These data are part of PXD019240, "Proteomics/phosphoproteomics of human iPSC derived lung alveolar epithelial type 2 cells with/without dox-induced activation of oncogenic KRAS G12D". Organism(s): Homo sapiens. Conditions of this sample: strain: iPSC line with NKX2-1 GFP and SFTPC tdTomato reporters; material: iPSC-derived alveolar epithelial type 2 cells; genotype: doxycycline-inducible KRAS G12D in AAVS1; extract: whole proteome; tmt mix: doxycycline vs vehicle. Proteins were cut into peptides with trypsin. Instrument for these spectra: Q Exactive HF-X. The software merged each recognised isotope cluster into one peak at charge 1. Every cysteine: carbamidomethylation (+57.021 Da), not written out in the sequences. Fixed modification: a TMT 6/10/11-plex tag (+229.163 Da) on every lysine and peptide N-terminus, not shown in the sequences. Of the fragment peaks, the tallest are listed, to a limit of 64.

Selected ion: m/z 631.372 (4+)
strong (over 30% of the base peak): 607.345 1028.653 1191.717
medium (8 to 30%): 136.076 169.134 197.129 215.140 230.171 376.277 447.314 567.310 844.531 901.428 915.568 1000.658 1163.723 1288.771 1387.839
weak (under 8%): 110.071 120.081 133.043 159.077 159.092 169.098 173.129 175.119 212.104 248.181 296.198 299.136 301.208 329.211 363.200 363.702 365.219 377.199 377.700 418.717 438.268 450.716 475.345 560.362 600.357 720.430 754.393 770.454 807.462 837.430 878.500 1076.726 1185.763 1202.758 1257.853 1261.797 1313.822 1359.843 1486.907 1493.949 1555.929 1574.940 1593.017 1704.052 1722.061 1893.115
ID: AKADALYPVVSAASICAK (prob. 0.99)
Elemental formula: C105[13C]12H195N24[15N]3O31S; Theoretical neutral mass: 2521.4547 Da; Protein: Ribonuclease H2 subunit A (RNASEH2A, O75792); Position in protein: 166-183; Precursor neutral mass: 2521.459 Da; Stretches of unproven order: K2-D4, S11-A12
Explained peaks: {"immonium C(cam)": 133.043, "immonium Y": 136.076, "int. SA": 159.077, "int. PV-CO": 169.134, "int. PV": 197.129, "cleaved tag": 230.171, "int. PVV": 296.198, "b1": 301.208, "y1": 376.277, "y2": 447.314, "y3": 607.345, "y4": 720.430, "y5": 807.462, "b4": 844.531, "y6": 878.500, "b5": 915.568, "a6": 1000.658, "b6": 1028.653, "a7": 1163.723, "b7": 1191.717, "b8": 1288.771, "a9": 1359.843, "b9": 1387.839, "b10": 1486.907, "b11-H2O": 1555.929}